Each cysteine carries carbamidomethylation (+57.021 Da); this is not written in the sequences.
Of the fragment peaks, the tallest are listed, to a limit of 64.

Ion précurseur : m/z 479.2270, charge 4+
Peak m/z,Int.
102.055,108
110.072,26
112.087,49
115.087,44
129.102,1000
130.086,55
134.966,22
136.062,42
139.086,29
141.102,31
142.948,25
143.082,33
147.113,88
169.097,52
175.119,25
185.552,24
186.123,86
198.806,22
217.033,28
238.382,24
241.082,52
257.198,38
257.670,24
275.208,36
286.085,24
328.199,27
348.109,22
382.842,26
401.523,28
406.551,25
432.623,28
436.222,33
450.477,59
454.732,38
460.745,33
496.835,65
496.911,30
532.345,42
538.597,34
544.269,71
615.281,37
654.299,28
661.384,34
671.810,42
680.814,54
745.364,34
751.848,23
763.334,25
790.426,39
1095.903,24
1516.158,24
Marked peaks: no ion series assigned
Sequence: unassigned
Neutral mass: 1912.879 Da

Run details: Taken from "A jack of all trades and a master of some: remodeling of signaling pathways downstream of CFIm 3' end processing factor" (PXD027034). The sample material stems from Homo sapiens. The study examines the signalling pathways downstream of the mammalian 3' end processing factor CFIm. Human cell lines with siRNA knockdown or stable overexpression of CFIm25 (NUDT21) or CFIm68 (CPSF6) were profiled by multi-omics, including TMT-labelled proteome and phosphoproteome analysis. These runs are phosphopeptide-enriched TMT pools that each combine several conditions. Sample conditions: material: cultured cells (cell line). The mass spectrometer was Q Exactive HF.